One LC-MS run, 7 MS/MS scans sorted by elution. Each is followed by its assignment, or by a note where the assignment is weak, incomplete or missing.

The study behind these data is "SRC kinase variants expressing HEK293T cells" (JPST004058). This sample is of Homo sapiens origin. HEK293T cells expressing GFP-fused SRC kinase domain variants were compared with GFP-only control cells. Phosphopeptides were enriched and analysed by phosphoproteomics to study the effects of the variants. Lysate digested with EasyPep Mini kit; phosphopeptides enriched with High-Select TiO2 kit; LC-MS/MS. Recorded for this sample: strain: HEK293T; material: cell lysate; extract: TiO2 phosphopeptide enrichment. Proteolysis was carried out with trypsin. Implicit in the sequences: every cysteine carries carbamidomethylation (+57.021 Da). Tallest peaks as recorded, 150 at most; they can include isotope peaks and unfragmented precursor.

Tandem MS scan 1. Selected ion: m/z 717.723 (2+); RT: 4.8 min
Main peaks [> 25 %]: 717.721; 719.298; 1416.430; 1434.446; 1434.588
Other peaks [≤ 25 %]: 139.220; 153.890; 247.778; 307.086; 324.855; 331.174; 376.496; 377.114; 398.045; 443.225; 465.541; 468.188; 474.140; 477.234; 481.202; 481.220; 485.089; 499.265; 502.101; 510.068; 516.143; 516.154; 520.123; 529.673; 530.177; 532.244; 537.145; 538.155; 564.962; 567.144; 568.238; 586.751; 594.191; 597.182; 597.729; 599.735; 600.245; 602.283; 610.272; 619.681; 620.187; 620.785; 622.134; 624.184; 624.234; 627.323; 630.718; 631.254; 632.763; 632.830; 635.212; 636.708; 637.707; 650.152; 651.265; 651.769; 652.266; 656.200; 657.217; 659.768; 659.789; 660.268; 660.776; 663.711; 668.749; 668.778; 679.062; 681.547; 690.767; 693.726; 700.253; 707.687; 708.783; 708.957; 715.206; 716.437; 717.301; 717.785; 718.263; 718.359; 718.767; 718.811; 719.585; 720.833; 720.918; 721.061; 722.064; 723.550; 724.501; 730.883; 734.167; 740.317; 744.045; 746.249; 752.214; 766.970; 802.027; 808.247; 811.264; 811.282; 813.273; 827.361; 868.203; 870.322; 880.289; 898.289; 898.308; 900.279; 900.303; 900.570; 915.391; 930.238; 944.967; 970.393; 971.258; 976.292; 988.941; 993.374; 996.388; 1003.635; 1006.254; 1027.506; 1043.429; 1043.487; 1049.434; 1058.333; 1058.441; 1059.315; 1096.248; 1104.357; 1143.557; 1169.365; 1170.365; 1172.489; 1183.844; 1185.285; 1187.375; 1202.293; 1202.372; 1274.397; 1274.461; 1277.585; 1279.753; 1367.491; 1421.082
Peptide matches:
- CSECSY[Phospho]SCSSK | 0.99
Ions assigned:
- prec, 1434.45
- prec++, 717.72
- y7, 898.31
- y5, 568.24
- y8, 1058.33
- y9, 1187.38
- y10++, 637.71
- y6, 811.26
- y9-H2O, 1169.37
- y8++ 13C, 530.18
- b3, 377.11
- y8++, 529.67
- y9++, 594.19
- b4, 537.15
- y9-H2O 13C, 1170.37
- y10, 1274.40
- b5, 624.18
- y7-H2O, 880.29
- b8-H2O, 1096.25
- y4, 481.20

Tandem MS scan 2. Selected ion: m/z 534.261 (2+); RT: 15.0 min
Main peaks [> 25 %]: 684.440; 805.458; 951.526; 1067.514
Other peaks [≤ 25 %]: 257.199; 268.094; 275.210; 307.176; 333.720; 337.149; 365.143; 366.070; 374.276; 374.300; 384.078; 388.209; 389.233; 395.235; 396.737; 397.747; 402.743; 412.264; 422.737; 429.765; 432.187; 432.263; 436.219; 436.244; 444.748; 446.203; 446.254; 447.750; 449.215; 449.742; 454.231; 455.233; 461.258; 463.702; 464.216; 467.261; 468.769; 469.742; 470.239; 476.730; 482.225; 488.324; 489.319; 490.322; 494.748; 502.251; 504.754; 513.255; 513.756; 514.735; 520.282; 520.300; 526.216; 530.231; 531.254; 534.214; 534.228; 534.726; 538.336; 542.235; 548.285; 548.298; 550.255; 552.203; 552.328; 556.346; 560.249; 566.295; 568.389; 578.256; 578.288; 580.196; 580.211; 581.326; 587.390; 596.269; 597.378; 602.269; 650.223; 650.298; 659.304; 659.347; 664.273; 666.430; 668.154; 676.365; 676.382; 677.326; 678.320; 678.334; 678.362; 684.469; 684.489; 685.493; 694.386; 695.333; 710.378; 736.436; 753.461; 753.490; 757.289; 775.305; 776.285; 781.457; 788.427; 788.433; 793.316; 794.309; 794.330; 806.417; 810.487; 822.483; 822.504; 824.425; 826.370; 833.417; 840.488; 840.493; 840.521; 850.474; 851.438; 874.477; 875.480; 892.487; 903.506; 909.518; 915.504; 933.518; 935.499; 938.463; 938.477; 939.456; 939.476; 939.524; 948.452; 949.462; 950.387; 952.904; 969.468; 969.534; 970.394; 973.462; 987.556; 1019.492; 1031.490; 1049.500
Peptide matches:
- [Acetyl]-SSS[Phospho]PVNVKK | 0.99
Ions assigned:
- prec, 1067.51
- y6, 684.44
- y8-H3PO4, 840.49
- y7-H3PO4, 753.46
- y4, 488.32
- y7, 851.44
- y5, 587.39
- y3, 374.28
- y8++, 469.74
- y2, 275.21
- b7, 793.32
- y8++ 13C, 470.24
- b3-H2O, 366.07
- b6-H3PO4, 596.27
- b5-H3PO4, 482.23
- y8, 938.48
- b5, 580.20
- b7-H3PO4, 695.33
- b7-H2O, 775.31
- y8 13C, 939.48
- y7-H2O, 833.42
- y2-H2O, 257.20
- b7-NH3, 776.29
- b3, 384.08

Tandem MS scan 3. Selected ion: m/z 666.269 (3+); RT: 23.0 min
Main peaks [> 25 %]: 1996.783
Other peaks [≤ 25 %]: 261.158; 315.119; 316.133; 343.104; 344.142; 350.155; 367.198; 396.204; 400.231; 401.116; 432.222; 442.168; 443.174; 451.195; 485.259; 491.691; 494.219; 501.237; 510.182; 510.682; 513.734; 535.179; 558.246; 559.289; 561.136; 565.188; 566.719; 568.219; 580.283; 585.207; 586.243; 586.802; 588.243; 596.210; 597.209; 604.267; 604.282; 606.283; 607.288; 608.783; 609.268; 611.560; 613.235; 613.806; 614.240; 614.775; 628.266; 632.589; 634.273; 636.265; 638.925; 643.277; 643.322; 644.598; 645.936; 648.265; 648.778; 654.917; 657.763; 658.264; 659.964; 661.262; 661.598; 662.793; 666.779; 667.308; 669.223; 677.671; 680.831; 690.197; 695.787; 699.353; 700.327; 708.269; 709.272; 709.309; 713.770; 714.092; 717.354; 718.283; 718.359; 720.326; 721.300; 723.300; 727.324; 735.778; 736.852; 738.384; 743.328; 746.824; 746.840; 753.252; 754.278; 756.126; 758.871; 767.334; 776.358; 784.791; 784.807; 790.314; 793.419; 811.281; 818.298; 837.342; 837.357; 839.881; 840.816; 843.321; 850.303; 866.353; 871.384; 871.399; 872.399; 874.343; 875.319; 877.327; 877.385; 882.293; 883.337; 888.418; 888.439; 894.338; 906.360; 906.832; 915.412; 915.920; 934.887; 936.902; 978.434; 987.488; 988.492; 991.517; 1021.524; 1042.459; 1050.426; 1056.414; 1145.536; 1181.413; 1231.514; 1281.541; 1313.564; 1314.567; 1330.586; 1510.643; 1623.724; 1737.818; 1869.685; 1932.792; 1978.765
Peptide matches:
- KGDQCEFLHEY[Phospho]DM[Oxidation]TK | 0.85
- KGDQCEFLHEYDM[Oxidation]T[Phospho]K | 0.05
Ions assigned for the leading candidate:
- prec, 1996.78
- y6, 882.29
- y7++ 13C, 510.68
- b8, 978.43
- y7++, 510.18
- b9++, 558.25
- y6-CH4SO, 818.30
- b6, 718.28
- y5, 753.25
- b13++, 875.32
- b11-NH3++, 735.78
- y8++, 566.72
- y11++, 784.79

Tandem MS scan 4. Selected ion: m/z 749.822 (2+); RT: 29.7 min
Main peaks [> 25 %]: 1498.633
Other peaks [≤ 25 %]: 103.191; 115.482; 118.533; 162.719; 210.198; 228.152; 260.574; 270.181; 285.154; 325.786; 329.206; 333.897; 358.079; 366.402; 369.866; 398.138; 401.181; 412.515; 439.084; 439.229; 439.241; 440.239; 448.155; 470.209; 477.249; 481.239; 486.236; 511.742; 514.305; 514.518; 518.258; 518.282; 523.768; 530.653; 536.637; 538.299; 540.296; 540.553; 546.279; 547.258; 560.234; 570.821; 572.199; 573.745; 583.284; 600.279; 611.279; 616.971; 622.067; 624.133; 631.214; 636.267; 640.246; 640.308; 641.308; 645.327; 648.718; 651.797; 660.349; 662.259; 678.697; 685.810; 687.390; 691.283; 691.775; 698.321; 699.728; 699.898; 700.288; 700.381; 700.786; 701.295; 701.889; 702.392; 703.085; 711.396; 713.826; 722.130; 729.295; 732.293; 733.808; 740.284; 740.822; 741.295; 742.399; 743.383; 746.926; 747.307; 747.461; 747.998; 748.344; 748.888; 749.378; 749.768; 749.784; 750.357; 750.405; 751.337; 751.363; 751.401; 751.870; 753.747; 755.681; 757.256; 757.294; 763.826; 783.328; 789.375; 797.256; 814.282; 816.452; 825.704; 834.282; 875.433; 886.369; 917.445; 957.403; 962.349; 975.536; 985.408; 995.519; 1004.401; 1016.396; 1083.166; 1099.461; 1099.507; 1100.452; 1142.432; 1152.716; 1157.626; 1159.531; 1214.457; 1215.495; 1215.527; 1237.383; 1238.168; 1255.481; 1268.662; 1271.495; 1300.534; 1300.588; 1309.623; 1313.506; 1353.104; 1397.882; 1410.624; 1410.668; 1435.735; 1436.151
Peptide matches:
- VQGDNY[Phospho]GFVTYR | 0.99
Ions assigned:
- prec, 1498.63
- y10++, 636.27
- prec-H2O++, 740.82
- y11-H2O++, 691.28
- y11++, 700.29
- y3, 439.23
- y8, 1099.46
- y11-NH3++, 691.78
- prec-NH3++, 741.30
- y6, 742.40
- b6, 757.26
- y11++ 13C, 700.79
- y10, 1271.50
- y4, 538.30
- y7, 985.41
- b7-NH3, 797.26
- b7, 814.28
- b3, 285.15

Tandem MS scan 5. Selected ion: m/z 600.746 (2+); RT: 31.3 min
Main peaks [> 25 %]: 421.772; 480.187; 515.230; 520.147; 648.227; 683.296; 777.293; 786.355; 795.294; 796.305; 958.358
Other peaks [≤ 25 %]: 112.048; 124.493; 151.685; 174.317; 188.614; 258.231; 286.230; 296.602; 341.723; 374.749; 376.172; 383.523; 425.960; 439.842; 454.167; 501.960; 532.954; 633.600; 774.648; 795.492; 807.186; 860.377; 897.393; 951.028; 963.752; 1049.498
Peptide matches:
- ELYFY[Phospho]EEK | 0.99
Ions assigned:
- y6, 958.36
- b5, 796.31
- y5-H2O, 777.29
- internal-FY[Phospho]E, 520.15
- y4, 648.23
- y5, 795.29

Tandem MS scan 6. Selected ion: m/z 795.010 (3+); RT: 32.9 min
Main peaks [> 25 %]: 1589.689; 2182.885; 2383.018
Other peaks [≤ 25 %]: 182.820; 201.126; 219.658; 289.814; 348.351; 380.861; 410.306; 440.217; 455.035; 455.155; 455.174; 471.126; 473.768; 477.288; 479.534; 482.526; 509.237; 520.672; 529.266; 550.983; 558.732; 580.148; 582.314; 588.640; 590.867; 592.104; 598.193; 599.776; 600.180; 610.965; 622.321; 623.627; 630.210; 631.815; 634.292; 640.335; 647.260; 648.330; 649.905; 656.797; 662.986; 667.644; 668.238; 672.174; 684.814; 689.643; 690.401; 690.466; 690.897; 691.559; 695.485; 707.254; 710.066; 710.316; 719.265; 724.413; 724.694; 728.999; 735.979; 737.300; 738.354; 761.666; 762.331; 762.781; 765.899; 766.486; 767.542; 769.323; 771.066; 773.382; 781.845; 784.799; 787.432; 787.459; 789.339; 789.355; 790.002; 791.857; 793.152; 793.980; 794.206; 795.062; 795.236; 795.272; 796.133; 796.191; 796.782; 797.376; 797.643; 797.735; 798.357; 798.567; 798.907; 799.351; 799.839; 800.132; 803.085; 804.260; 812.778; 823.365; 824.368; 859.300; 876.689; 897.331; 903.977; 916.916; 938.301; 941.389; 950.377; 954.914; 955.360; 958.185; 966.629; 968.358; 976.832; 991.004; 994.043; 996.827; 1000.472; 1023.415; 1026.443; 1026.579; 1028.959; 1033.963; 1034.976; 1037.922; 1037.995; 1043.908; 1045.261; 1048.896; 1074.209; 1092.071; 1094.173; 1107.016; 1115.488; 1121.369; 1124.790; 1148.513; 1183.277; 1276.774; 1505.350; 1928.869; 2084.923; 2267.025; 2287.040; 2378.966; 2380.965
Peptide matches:
- SISS[Phospho]PSVS[Phospho]SETMDKPVDLSTR | 0.15
- SISS[Phospho]PSVSSETMDKPVDLS[Phospho]TR | 0.15
- SISS[Phospho]PSVSS[Phospho]ETMDKPVDLSTR | 0.10
- S[Phospho]ISSPSVSSETMDKPVDLS[Phospho]TR | 0.10
- another sequence or form | 0.50
Ions assigned for the leading candidate:
- prec, 2383.02
- y19, 2182.89
- y19-H3PO4, 2084.92
- y17, 1928.87
- b7-H3PO4, 640.34
- prec-NH3+++, 789.34
- b4, 455.16
- y11++, 631.82
- y14++, 823.37
- y20++, 1148.51
- y7, 787.43
- b10-H3PO4, 1023.42
- b2, 201.13
- b10, 1121.37

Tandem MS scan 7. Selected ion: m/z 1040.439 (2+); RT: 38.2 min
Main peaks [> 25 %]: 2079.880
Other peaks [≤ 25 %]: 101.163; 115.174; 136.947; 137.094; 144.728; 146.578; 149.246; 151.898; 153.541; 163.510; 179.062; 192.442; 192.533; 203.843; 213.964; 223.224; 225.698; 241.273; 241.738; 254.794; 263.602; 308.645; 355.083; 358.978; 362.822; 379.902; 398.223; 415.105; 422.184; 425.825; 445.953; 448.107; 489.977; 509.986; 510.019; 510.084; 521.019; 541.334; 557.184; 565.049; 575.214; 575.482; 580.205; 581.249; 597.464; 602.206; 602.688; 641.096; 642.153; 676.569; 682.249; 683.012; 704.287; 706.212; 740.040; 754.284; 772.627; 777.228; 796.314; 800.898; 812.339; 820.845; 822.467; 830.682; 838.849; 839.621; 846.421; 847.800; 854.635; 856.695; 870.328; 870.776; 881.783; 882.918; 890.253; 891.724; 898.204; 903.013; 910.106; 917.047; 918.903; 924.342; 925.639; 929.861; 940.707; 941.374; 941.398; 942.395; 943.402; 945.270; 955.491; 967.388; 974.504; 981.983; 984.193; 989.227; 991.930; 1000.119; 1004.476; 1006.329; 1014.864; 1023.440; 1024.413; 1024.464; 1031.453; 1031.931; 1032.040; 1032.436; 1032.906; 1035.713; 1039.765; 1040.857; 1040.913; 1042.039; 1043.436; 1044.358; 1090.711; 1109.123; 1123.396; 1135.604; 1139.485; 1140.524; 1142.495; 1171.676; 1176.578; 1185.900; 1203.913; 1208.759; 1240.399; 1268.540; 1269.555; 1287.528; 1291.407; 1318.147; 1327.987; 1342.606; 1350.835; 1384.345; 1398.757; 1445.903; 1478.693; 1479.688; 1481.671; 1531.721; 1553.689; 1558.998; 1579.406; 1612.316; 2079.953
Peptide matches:
- DEENNPLETEY[Phospho]GLSVYK | 0.25
- DEENNPLETEYGLSVY[Phospho]K | 0.20
- DEENNPLETEYGLS[Phospho]VYK | 0.10
- another sequence or form | 0.45
Ions assigned for the leading candidate:
- prec, 2079.88
- prec-NH3++, 1031.93
- b5, 602.21
- prec-NH3++ 13C, 1032.44
- prec-H2O++, 1031.45
- b8-NH3, 924.34
- y10, 1268.54
- b9-H2O, 1024.41
- b8, 941.37
- y12, 1478.69
- b7, 812.34
- y9, 1139.49
- y12 13C, 1479.69